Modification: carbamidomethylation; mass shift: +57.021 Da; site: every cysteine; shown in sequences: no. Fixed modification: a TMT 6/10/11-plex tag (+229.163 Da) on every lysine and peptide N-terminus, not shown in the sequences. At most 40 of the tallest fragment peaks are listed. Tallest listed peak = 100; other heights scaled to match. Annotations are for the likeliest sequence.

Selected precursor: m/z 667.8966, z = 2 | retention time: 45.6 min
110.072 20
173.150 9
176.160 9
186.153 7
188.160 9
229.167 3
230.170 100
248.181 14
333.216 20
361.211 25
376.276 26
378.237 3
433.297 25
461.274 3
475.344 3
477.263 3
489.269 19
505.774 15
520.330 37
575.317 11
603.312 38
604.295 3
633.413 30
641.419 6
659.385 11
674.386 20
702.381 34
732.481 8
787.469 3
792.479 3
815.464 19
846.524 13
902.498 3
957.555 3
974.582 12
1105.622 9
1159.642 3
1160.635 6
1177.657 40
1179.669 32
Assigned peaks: cleaved tag 230.170 | b3 603.312 | y3 520.330 | b4 702.381 | y4 633.413 | y1 376.276 | b1 361.211 | y2 433.297 | a1 333.216 | a4 674.386 | b5 815.464 | b2 489.269 | y6 846.524 | y7 974.582 | p-NH3 2+ 659.385 | a3 575.317 | y5 732.481 | a5 787.469 | y7-NH3 957.555 | a2 461.274 | b6 902.498
Sequence: MQNVLSGK [confident, 99%]
PTMs: only the fixed ones
Monoisotopic mass: 1333.7794 Da
Error: -0.5 ppm
Explained intensity: 70%
Protein's organism: Mus musculus
Neutral mass: 1333.779 Da
Specificity: one end was not made by the enzyme

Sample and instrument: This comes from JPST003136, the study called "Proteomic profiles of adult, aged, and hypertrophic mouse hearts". The sample under study is from Mus musculus. Sample conditions: strain: C57BL/6J; material: heart left ventricle. Enzyme used for proteolysis: trypsin. Data were collected with HCD fragmentation on Q Exactive.